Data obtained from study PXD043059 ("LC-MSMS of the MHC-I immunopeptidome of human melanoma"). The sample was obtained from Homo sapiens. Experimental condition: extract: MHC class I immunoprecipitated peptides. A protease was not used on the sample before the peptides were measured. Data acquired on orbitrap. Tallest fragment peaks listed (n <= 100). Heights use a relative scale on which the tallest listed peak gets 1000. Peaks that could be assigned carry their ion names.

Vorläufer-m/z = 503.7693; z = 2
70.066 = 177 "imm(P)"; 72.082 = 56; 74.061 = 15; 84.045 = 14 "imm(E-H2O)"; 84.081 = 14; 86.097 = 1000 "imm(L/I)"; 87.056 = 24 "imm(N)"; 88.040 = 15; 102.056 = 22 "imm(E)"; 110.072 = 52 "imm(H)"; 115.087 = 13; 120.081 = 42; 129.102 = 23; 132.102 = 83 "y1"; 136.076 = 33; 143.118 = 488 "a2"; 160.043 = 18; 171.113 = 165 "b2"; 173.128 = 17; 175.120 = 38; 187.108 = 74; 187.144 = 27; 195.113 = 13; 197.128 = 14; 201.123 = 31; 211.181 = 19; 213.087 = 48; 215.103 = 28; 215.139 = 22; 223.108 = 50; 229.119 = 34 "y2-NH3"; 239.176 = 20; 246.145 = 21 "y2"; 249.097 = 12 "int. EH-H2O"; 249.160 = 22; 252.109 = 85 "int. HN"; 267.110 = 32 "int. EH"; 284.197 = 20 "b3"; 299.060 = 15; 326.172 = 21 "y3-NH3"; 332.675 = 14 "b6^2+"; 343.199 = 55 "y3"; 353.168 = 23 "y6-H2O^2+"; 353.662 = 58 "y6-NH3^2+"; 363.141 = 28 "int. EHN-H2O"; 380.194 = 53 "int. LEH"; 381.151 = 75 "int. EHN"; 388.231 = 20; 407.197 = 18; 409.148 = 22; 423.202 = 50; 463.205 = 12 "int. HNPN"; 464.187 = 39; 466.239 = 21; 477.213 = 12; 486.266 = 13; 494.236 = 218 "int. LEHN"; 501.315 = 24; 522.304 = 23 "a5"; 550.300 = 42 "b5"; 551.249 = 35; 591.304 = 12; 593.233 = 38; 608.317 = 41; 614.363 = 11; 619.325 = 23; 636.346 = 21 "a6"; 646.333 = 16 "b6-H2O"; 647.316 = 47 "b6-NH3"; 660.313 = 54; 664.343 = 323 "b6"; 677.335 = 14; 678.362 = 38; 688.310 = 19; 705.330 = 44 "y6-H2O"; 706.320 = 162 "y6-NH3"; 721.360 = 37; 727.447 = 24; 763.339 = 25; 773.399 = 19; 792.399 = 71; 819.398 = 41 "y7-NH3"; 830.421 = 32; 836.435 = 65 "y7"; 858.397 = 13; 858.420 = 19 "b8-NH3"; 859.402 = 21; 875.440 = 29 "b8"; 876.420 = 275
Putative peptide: GLLEHNPNL (99%)
Formula: C44H71N13O14; Theoretical neutral mass: 1005.5243 Da; Matched intensity: 68%; Bond coverage: 6 of 8; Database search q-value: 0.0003; Species: Homo sapiens; Order not shown by the fragments: G1-L2, E4-H5